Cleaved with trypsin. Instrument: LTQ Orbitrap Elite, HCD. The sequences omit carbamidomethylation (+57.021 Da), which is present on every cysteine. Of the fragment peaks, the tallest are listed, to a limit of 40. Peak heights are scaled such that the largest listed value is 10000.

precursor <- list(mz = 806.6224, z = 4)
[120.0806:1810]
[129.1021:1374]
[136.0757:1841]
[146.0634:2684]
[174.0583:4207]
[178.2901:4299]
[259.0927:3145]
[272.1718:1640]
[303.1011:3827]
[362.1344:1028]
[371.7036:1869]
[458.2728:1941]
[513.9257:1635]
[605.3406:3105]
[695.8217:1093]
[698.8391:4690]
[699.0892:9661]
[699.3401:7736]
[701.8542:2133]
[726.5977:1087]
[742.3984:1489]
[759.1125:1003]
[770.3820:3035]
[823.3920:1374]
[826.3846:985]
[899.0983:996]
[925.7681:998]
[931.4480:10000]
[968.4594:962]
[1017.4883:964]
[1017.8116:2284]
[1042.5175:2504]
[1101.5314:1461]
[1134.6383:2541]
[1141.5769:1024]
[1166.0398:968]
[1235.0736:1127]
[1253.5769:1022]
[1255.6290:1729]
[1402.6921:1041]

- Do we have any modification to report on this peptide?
  Yes, it bears acetylation on the N-terminus.

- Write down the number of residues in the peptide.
  28 residues.

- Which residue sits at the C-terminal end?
  Arginine (R)

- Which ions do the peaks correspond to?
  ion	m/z
immonium F	120.0806
a1+	146.0634
b1+	174.0583
int. EE	259.0927
y2+	272.1718
b2+	303.1011
y6++	371.7036
y4+	458.2728
y13+++	513.9257
y5+	605.3406
y25++++	698.8391
y25++++ 13C	699.0892
y25++++ 13C2	699.3401
y12++	701.8542
y6+	742.3984
y13++	770.3820
y21+++	823.3920
y24+++	899.0983
y25+++	931.4480
y9+	1042.5175
y19++	1101.5314
y20++	1166.0398
y11+	1255.6290
y12+	1402.6921

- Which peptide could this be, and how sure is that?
  [Acetyl]-MEEPGGLHESAEDLFHFNVGGWHFSVPR
Match probability: 0.99
Also possible: none found